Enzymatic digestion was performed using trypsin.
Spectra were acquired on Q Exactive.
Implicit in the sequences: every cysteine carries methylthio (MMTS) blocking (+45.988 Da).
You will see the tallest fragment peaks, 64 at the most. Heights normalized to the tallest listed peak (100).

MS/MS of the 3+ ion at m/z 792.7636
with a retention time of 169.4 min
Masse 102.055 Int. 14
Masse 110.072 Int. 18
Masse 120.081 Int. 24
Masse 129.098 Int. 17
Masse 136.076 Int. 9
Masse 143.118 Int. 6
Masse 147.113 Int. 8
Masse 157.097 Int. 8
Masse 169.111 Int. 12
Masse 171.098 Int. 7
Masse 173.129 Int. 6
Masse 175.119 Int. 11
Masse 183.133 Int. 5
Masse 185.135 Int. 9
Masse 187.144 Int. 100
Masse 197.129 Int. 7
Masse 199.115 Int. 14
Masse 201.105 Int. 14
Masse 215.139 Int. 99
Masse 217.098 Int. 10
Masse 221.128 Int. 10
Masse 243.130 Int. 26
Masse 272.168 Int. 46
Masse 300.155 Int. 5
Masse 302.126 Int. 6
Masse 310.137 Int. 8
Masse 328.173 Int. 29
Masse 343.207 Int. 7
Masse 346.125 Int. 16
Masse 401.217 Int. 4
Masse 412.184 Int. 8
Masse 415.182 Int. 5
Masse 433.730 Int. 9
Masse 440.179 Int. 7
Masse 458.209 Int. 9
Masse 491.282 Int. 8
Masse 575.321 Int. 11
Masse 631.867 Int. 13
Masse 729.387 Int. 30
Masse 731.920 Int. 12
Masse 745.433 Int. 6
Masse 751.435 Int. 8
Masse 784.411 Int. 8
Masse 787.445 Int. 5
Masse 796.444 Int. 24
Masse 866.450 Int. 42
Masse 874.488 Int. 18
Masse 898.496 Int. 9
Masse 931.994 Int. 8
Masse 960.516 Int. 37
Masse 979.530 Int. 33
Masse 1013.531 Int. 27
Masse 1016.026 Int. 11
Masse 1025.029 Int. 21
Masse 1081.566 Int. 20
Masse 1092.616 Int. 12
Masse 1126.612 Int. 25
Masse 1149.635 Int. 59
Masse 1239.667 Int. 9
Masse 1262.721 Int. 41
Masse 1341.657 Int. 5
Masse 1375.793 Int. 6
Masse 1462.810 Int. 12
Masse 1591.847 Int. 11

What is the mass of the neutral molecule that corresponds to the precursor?
Multiplying (m/z − 1.00728) by 3 gives a neutral mass of 2375.269 Da.

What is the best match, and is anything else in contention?
TLLEGDGVESIIGIIHGSLAEPR [99%]

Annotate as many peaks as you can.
[(175.119, "y1"), (272.168, "y2"), (401.217, "y3"), (729.387, "y7"), (866.450, "y8"), (433.730, "y8²⁺"), (979.530, "y9"), (1092.616, "y10"), (1149.635, "y11"), (575.321, "y11²⁺"), (1262.721, "y12"), (631.867, "y12²⁺"), (1375.793, "y13"), (1462.810, "y14"), (731.920, "y14²⁺"), (796.444, "y15²⁺"), (874.488, "y17²⁺"), (931.994, "y18²⁺"), (960.516, "y19²⁺"), (1025.029, "y20²⁺"), (1081.566, "y21²⁺"), (215.139, "b2"), (328.173, "y6-NH3²⁺"), (787.445, "y15-H2O²⁺"), (1016.026, "y20-H2O²⁺"), (197.129, "b2-H2O"), (187.144, "a2"), (157.097, "internal GV"), (300.155, "internal LEG"), (415.182, "internal LEGD"), (102.055, "immonium E"), (110.072, "immonium H")]
Another precursor seems to contribute: ESEIIDFFLGSSLK [z=2] - y1 147.113, b3 346.125, y5 491.282, y7 751.435, y8 898.496, y9 1013.531, y10 1126.612